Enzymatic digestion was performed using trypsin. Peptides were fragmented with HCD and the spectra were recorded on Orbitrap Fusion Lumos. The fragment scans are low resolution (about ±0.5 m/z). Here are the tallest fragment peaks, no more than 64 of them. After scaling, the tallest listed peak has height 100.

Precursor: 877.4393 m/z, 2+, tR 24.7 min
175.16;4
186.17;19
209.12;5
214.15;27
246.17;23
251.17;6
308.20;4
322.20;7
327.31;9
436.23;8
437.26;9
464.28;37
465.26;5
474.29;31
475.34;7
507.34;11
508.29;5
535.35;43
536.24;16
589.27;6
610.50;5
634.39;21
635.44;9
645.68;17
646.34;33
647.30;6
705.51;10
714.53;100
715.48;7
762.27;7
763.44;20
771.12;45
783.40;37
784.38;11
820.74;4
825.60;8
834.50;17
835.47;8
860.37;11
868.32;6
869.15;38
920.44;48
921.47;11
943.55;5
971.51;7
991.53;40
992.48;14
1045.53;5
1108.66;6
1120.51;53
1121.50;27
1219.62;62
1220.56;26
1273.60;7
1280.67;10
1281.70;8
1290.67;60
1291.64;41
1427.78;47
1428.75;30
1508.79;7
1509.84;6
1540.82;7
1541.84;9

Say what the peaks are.
175.16 [y1], 186.17 [a2], 214.15 [b2], 246.17 [y2], 327.31 [b3], 436.23 [a4], 464.28 [b4], 465.26 [b4 isotope], 474.29 [y4], 475.34 [y4 isotope], 507.34 [a5], 535.35 [b5], 536.24 [b5 isotope], 589.27 [y5], 610.50 [y11²⁺], 634.39 [b6], 635.44 [b6 isotope], 646.34 [y6], 647.30 [y6 isotope], 705.51 [y13-H2O²⁺], 714.53 [y13²⁺], 763.44 [b7], 771.12 [y14²⁺], 783.40 [y7], 784.38 [y7 isotope], 820.74 [y15²⁺], 834.50 [b8], 835.47 [b8 isotope], 868.32 [precursor-H2O²⁺], 920.44 [y8], 921.47 [y8 isotope], 943.55 [a9], 971.51 [b9], 991.53 [y9], 992.48 [y9 isotope], 1108.66 [b10], 1120.51 [y10], 1121.50 [y10 isotope], 1219.62 [y11], 1220.56 [y11 isotope], 1273.60 [y12-NH3], 1280.67 [b12], 1281.70 [b12 isotope], 1290.67 [y12], 1291.64 [y12 isotope], 1427.78 [y13], 1428.75 [y13 isotope], 1508.79 [b14], 1509.84 [b14 isotope], 1540.82 [y14], 1541.84 [y14 isotope]

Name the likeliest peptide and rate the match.
NVIHAVEAHHGDVEAR
Certainty: 0.99
Could also be: none in contention

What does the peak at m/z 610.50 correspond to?
m/z: 610.50 | Ion: y11²⁺ | Description: the last 11 residues (VEAHHGDVEAR), charge 2+

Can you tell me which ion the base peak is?
m/z 714.53 is assigned as y13²⁺, that is, the last 13 residues (HAVEAHHGDVEAR), charge 2+.

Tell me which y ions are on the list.
y1, y2, y4, y5, y6, y7, y8, y9, y10, y11, y12, y13, y14 and y15.

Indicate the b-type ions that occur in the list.
b2, b3, b4, b5, b6, b7, b8, b9, b10, b12 and b14.